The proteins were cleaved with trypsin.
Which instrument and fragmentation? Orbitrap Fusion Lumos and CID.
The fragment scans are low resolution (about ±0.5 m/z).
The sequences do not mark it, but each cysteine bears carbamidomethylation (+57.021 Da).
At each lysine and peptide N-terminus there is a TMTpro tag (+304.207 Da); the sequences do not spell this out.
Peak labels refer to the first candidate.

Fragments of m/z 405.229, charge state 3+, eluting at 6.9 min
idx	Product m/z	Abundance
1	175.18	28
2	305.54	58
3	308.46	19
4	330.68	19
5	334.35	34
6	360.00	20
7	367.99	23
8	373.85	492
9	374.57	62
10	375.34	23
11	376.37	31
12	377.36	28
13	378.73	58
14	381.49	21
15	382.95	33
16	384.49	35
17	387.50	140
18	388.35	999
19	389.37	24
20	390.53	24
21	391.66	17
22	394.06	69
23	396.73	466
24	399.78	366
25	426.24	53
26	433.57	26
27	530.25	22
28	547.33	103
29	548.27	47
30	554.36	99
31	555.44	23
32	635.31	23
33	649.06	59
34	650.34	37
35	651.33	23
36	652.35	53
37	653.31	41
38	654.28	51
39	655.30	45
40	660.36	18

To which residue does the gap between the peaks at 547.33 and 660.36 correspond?
The peaks are 113.03 apart, matching leucine or isoleucine (L/I) with residue mass 113.08.

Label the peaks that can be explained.
  175.18 y1+
  334.35 y5++
  426.24 y3+
  547.33 b2+
  548.27 b2+ iso1
  554.36 y4+
  555.44 y4+ iso1
  660.36 b3+

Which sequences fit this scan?
QNLQNHR - 98%